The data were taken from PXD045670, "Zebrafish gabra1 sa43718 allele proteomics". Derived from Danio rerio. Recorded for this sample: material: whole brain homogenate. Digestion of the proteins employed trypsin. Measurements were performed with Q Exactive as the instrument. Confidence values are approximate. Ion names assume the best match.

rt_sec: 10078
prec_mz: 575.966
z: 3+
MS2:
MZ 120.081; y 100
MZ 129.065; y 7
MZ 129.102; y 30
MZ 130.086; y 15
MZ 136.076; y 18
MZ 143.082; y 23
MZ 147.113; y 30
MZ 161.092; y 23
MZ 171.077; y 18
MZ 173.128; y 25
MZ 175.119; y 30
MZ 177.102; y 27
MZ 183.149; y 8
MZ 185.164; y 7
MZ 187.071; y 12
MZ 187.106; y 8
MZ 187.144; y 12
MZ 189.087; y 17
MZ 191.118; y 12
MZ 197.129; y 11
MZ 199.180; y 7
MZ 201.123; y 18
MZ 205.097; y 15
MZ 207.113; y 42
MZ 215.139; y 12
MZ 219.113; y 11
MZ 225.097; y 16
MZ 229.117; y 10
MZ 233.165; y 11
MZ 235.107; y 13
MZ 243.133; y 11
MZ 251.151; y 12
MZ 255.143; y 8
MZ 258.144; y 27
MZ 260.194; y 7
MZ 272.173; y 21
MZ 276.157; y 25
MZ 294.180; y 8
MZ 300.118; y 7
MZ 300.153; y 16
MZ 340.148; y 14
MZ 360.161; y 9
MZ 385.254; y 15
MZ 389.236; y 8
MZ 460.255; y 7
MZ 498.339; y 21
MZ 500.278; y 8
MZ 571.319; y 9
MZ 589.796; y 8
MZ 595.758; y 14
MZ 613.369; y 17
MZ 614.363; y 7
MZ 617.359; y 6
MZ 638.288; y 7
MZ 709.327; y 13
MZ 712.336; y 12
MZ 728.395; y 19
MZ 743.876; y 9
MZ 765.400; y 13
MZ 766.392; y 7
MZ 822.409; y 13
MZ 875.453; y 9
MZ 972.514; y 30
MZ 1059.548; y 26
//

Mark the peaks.
175.119 y1
272.173 y2
385.254 y3
498.339 y4
613.369 y5
728.395 y6
972.514 y8
1059.548 y9
189.087 b2
255.143 y2-NH3
589.796 y10-H2O++
171.077 b2-H2O
300.118 b3-H2O
161.092 a2
120.081 imm. F

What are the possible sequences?
- STEVLHSPFDDIIPR - 0.99

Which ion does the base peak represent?
m/z 120.081, ion imm. F, the immonium ion of phenylalanine.